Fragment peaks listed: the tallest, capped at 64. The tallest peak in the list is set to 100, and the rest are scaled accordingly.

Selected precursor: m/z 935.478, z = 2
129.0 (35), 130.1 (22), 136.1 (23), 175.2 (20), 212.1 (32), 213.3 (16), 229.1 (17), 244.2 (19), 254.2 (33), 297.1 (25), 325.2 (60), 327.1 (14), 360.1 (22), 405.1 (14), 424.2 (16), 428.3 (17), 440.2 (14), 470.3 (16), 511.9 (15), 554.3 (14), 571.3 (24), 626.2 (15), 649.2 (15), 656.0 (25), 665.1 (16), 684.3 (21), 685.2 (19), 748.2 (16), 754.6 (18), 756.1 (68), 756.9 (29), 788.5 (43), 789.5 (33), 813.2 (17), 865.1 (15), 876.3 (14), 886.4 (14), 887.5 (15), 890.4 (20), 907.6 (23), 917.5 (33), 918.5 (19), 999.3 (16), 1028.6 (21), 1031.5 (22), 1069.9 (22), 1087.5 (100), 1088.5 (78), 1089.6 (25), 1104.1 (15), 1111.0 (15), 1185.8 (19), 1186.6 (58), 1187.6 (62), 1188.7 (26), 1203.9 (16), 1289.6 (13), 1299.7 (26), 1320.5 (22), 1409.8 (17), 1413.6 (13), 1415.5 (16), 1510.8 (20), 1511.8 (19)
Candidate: IMDPNIVGLEHYEIAR
Probability: 0.99
Modifications: none; Chemical formula: C83H132N22O25S; Calculated monoisotopic mass: 1868.9455 Da; Backbone bonds with an ion: 7 of 15; Protein match: ATP synthase subunit beta (XELAEV_18013400mg, A0A974DRZ4); Position in protein: 404-419; Species: Xenopus laevis; Precursor neutral mass: 1868.941 Da; Residues the ladder does not order: I1-D3, P4-N5, G8-L9, H11-A15
Fragment matches: 1087.5 y9, 1088.5 y9 M+1, 756.1 y13++, 1186.6 y10, 788.5 y6, 917.5 y7, 1299.7 y11, 571.3 b5, 136.1 immonium Y, 360.1 b3, 684.3 b6, 175.2 y1, 1510.8 y13, 918.5 y7 M+1, 470.3 y4-H2O, 554.3 b5-NH3

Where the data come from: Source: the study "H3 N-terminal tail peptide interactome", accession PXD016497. The biological material was derived from Xenopus laevis. Experimental condition: material: egg extract; extract: biotinylated H3.3 N-terminal tail peptide pull-down, streptavidin beads. The proteins were cleaved with trypsin. Fragmentation: HCD; instrument: Orbitrap Fusion. MS2 resolution: low (0.5 m/z tolerance).